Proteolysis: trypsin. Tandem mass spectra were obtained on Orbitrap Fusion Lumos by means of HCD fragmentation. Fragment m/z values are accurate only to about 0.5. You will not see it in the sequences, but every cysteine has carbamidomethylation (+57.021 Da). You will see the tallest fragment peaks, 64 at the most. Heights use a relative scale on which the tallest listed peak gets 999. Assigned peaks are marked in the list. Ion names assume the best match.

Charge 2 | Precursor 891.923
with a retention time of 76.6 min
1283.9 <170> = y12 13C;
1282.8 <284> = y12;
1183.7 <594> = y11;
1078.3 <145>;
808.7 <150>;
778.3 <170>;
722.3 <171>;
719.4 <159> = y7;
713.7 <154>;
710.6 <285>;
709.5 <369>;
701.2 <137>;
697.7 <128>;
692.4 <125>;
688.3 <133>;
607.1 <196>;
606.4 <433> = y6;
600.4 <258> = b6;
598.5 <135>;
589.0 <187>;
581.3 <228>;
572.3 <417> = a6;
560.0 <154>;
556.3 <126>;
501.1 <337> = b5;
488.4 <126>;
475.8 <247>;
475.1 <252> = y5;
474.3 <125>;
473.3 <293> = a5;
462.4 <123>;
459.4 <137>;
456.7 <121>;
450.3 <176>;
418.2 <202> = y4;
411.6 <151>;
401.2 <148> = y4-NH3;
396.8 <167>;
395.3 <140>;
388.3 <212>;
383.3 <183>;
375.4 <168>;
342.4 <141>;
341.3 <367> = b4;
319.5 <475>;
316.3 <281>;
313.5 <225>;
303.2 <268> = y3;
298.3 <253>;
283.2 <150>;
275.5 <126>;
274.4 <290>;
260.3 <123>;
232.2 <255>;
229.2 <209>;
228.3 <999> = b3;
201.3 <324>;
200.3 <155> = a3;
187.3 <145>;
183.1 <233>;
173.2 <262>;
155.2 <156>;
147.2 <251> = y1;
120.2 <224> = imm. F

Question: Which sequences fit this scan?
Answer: GGILCVDSFDIMGDGVK 0.99

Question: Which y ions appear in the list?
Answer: y1, y3, y4, y5, y6, y7, y11 and y12.